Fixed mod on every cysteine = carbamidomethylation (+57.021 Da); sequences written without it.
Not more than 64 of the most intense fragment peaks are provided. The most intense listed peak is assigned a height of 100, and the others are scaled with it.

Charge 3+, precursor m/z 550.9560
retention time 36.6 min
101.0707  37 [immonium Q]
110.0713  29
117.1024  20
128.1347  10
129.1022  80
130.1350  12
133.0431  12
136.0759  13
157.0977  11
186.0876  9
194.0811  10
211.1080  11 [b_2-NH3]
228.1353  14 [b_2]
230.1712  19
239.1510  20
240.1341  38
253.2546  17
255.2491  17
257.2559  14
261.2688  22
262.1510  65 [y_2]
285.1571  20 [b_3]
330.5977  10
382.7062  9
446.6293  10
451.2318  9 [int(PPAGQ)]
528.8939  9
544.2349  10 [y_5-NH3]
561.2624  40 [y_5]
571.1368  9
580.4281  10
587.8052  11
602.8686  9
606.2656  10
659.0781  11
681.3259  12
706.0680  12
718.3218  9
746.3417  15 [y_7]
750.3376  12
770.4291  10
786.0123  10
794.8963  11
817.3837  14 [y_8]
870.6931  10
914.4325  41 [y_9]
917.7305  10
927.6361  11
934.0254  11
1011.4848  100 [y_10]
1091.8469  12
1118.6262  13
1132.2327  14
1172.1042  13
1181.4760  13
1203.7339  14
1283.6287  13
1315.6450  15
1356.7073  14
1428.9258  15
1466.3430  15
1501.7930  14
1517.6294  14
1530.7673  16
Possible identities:
* VQGVQKPPAGQPSDSR (confidence 99%)
Modifications: none; Chemical formula: C69H115N23O24; Calculated mass: 1649.8485 Da; Error: -1.4 ppm; Taxon: Mytilus galloprovincialis; Neutral mass: 1649.846 Da

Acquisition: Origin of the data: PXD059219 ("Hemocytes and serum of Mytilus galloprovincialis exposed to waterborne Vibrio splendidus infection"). The sample was prepared from Mytilus galloprovincialis. Sample conditions: run type: fraction series; material: hemocytes; tmt mix: 5 control and 5 Vibrio splendidus infected pools; fraction: high pH fraction 1. The protease here was trypsin. The measurements were made on LTQ Orbitrap Elite.